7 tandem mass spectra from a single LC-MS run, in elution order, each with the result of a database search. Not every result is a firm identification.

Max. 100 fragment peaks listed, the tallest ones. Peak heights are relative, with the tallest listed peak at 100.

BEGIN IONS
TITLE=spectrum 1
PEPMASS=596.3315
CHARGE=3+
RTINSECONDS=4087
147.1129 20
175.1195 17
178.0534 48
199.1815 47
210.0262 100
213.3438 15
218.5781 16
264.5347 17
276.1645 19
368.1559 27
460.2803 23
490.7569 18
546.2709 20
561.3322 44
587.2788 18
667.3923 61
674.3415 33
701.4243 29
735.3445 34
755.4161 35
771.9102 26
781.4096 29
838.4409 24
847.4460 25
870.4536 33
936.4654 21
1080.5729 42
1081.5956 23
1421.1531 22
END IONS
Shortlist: none found

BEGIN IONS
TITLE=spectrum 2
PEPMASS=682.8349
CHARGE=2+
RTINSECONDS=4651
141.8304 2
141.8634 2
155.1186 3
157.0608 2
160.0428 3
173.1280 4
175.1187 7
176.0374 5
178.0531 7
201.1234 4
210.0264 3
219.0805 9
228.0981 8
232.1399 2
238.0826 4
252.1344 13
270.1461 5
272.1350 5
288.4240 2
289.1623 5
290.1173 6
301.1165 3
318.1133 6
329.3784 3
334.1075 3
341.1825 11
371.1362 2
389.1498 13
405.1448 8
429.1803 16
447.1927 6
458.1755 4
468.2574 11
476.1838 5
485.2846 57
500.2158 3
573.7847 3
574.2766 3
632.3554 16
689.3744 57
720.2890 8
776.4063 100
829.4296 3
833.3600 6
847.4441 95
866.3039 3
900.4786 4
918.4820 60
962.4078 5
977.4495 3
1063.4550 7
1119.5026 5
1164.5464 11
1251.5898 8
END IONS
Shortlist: unassigned

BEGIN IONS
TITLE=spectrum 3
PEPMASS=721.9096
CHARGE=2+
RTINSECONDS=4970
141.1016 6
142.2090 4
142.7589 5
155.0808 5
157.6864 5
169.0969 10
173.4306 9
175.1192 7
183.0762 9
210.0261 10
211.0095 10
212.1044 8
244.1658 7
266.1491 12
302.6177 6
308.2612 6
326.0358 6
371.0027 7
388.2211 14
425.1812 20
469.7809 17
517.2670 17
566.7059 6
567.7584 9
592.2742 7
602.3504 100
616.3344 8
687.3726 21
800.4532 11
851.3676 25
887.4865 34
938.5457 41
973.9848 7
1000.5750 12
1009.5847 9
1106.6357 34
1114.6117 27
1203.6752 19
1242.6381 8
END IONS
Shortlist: not identified

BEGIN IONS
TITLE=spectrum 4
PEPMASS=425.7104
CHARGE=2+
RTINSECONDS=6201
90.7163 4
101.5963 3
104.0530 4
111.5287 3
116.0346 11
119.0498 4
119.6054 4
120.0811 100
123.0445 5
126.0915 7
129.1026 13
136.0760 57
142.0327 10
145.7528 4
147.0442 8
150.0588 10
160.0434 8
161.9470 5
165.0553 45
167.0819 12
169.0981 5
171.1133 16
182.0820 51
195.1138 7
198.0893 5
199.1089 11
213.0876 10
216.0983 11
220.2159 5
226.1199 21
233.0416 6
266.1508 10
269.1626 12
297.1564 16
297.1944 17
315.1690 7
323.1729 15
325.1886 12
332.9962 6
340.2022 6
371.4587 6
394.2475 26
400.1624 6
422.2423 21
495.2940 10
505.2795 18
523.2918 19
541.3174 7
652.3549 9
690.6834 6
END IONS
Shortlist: unknown

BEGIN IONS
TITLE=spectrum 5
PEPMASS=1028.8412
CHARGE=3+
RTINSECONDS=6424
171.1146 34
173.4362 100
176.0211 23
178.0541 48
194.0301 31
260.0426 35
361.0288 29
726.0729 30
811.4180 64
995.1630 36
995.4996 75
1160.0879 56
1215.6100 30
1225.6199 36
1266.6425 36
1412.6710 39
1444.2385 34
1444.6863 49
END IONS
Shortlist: unidentified

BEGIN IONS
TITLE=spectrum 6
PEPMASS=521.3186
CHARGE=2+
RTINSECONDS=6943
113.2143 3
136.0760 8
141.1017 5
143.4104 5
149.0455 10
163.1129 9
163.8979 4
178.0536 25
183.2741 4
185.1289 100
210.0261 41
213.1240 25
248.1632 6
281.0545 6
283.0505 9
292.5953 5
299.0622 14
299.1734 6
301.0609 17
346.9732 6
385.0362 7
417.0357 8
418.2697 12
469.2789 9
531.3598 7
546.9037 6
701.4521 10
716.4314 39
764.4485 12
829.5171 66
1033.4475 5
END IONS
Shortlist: unassigned

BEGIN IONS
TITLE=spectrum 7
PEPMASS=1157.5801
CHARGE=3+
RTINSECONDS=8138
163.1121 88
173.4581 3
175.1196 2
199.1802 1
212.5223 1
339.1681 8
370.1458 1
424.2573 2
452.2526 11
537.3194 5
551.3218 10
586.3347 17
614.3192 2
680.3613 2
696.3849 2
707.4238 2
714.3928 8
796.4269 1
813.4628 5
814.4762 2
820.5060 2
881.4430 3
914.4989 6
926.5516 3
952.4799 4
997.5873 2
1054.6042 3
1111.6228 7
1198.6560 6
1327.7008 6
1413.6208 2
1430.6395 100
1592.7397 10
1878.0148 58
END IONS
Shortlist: unidentified

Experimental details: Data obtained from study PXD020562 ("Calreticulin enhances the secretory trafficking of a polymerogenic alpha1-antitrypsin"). The sample was obtained from Homo sapiens. Conditions of this sample: strain: Huh7.5; material: hepatoma cells; treatment: transfected with eYFP-ATZ; extract: GFP-Trap pull-down of eYFP-ATZ. Digestion: trypsin. The fragmentation method was HCD.